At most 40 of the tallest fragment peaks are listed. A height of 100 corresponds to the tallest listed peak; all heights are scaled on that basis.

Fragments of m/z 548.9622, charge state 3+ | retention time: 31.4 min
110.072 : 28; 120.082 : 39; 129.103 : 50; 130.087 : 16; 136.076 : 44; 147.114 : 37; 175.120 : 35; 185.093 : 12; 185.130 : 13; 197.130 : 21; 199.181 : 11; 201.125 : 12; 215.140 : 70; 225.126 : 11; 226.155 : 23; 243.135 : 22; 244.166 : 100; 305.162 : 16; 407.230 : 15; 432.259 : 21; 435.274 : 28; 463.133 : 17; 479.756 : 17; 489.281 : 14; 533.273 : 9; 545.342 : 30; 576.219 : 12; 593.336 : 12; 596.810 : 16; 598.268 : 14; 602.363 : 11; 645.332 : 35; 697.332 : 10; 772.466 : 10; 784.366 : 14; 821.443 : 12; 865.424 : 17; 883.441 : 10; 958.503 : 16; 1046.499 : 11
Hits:
  ELLPSFHEVSVYPK | 99%
Modifications: none
Molecular formula: C78H117N17O22
Theoretical neutral mass: 1643.8559 Da
Precursor mass error: +5.4 ppm
Share of listed intensity explained: 66%
Bonds covered: 9 of 13
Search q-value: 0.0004
Assignments:
- y1, 147.114
- y2, 244.166
- y3, 407.230
- y5, 593.336
- y7, 821.443
- y8, 958.503
- y8++, 479.756
- y10++, 596.810
- y11++, 645.332
- b2, 243.135
- y1-H2O, 129.103
- y1-NH3, 130.087
- y2-H2O, 226.155
- b2-H2O, 225.126
- a2, 215.140
- internal-PS, 185.093
- internal-PSFHE, 598.268
- internal-PSFHEV, 697.332
- Imm-H, 110.072
- Imm-F, 120.082
- Imm-Y, 136.076

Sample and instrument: Source organism: Homo sapiens. Digestion was done with trypsin. The peptide ions were fragmented by HCD; the mass spectrometer was Orbitrap Fusion Lumos.